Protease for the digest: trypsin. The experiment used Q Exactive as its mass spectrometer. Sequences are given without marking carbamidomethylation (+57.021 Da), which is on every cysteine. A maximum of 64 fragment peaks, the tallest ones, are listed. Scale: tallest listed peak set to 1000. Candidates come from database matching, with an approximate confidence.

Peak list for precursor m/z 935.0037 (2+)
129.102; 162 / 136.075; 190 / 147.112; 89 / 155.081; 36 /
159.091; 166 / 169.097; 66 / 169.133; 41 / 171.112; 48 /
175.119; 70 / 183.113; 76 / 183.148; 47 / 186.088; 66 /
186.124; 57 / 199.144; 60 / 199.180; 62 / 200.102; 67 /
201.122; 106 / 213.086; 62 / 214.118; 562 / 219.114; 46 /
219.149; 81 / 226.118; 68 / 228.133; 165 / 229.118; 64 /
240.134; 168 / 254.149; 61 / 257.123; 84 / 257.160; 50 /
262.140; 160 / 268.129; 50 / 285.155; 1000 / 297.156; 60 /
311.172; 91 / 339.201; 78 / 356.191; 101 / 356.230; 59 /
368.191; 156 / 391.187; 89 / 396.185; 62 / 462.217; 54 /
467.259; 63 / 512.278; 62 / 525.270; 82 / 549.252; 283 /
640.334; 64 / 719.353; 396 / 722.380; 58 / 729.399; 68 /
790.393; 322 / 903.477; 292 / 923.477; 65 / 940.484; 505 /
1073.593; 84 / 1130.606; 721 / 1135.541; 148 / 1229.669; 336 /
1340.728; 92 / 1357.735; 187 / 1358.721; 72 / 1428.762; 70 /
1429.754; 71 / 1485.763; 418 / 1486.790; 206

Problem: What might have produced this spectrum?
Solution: VNAVGAQVGGLLAGLSAEDK
Estimated probability: 99%
Other contenders: none

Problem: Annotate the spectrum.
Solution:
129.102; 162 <y_1-H2O> / 136.075; 190 <unassigned> / 147.112; 89 <y_1> / 155.081; 36 <unassigned> /
159.091; 166 <unassigned> / 169.097; 66 <unassigned> / 169.133; 41 <unassigned> / 171.112; 48 <internal AV> /
175.119; 70 <unassigned> / 183.113; 76 <internal LS-H2O> / 183.148; 47 <unassigned> / 186.088; 66 <internal NA> /
186.124; 57 <a_2> / 199.144; 60 <unassigned> / 199.180; 62 <unassigned> / 200.102; 67 <internal AQ> /
201.122; 106 <internal LS> / 213.086; 62 <unassigned> / 214.118; 562 <b_2> / 219.114; 46 <unassigned> /
219.149; 81 <unassigned> / 226.118; 68 <unassigned> / 228.133; 165 <internal QV> / 229.118; 64 <unassigned> /
240.134; 168 <unassigned> / 254.149; 61 <unassigned> / 257.123; 84 <internal GAQ> / 257.160; 50 <a_3> /
262.140; 160 <y_2> / 268.129; 50 <b_3-NH3> / 285.155; 1000 <b_3> / 297.156; 60 <unassigned> /
311.172; 91 <unassigned> / 339.201; 78 <unassigned> / 356.191; 101 <internal VGAQ> / 356.230; 59 <unassigned> /
368.191; 156 <unassigned> / 391.187; 89 <y_3> / 396.185; 62 <unassigned> / 462.217; 54 <y_4> /
467.259; 63 <unassigned> / 512.278; 62 <b_6> / 525.270; 82 <unassigned> / 549.252; 283 <y_5> /
640.334; 64 <b_7> / 719.353; 396 <y_7> / 722.380; 58 <b_8-NH3> / 729.399; 68 <unassigned> /
790.393; 322 <y_8> / 903.477; 292 <y_9> / 923.477; 65 <unassigned> / 940.484; 505 <unassigned> /
1073.593; 84 <y_11> / 1130.606; 721 <y_12> / 1135.541; 148 <unassigned> / 1229.669; 336 <y_13> /
1340.728; 92 <y_14-NH3> / 1357.735; 187 <y_14> / 1358.721; 72 <unassigned> / 1428.762; 70 <y_15> /
1429.754; 71 <y_15 13C> / 1485.763; 418 <y_16> / 1486.790; 206 <unassigned>

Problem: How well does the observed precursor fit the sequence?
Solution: m/z (calc) = 935.0074; error = -4.0 ppm.